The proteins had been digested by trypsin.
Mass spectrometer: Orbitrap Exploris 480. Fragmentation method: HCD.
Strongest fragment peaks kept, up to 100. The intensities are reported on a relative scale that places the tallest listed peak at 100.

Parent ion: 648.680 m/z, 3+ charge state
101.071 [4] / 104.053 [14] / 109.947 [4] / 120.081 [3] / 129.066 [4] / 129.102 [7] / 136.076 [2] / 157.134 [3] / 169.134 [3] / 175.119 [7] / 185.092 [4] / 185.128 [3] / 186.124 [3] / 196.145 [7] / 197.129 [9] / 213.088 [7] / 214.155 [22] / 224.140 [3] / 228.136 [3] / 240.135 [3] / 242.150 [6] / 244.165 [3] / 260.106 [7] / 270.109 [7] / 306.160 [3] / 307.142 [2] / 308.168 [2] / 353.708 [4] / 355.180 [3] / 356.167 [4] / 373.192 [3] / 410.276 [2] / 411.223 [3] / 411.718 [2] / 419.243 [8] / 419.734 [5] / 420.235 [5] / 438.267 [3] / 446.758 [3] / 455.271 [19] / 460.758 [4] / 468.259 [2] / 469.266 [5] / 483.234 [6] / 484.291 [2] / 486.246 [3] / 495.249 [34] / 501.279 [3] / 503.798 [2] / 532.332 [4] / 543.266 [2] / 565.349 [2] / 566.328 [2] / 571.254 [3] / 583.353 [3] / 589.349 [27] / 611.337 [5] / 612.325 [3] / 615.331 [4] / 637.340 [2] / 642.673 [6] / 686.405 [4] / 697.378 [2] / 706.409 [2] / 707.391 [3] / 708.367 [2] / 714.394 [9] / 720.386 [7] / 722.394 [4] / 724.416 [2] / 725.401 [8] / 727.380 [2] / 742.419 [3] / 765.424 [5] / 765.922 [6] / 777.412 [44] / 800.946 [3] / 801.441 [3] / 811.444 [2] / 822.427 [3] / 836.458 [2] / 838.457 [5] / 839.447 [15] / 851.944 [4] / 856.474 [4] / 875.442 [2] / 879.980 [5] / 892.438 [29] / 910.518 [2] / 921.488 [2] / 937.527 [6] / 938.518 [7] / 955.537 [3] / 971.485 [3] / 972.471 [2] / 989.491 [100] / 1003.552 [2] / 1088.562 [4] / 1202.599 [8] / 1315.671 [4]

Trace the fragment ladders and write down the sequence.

Given a precursor m/z of 648.680 and a charge of 3+, the neutral mass equals 1943.018 Da.

Stepping through the y ions from the C-terminus, beginning from water plus a proton (19.018):
y1 175.119: +156.101 = R
y2 306.160: +131.041 = M
y3 419.243: +113.083 = L/I
y4 532.332: +113.089 = L/I
y5 589.349: +57.017 = G
y6 720.386: +131.037 = M
y7 777.412: +57.026 = G
y8 892.438: +115.026 = D
y9 989.491: +97.053 = P
y10 1088.562: +99.071 = V
y11 1202.599: +114.037 = N
y12 1315.671: +113.072 = L/I
MH+ exceeds the last y ion by 628.35, corresponding to a gap that this step does not resolve

b series, reading in from the N-terminus, initial value a proton (1.007):
b2 242.150: +241.143 = a gap that could be L/I + Q
b3 373.192: +131.042 = M
b? 742.419: +369.227 = a gap that this step does not resolve
b? 856.474: +114.055 = N
b? 955.537: +99.063 = V

Between the cleavages of b 373.192 and y 1315.671, by the precursor mass: 256.17 = a gap that could be K + Q

Putting the steps together: (241.143 Da)M(256.17 Da)LNVPDGMGLLMR. This is not a full sequence. L is written for L/I.

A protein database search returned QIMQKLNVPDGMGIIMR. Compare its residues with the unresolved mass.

241.143 Da is QI, whose residues add up to 241.143.
256.17 Da is QK, whose residues add up to 256.154.
Total: 1943.015 Da calculated, 1943.018 Da from the precursor.

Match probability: 99%
Identified fragments: y9 = 989.491, y7 = 777.412, y9^2 = 495.249, y8 = 892.438, y5 = 589.349, a2 = 214.155, b7-17 = 839.447, immonium M = 104.053, internal VP = 197.129, y3 = 419.243, b6-17 = 725.401, y11 = 1202.599, b8-17 = 938.518, internal PDG = 270.109, internal PD = 213.088, y6 = 720.386, internal MQ = 260.106, y1 = 175.119, b4-18 = 483.234, b2 = 242.150, b8-18 = 937.527, precursor-18^3 = 642.673, b8-18^2 = 469.266, b7-18^2 isotope = 420.235, b7-18 = 838.457, b5-18 = 611.337, b7-18^2 = 419.734, y13^2 = 722.394, b7 = 856.474, y12 = 1315.671, y15^2 = 851.944, y4 = 532.332, y10 = 1088.562, internal PD-28 = 185.092, a1 = 101.071, b3-17 = 356.167, b3-18 = 355.180, y2 = 306.160, b2-18 = 224.140, y9-18 = 971.485, b5-17 = 612.325, b8 = 955.537, b6 = 742.419, y9-18^2 = 486.246, internal PDGMGI = 571.254, internal LN = 228.136, b3 = 373.192, internal VP-28 = 169.134, y9-17 = 972.471, b6-18 = 724.416, internal QKLN = 484.291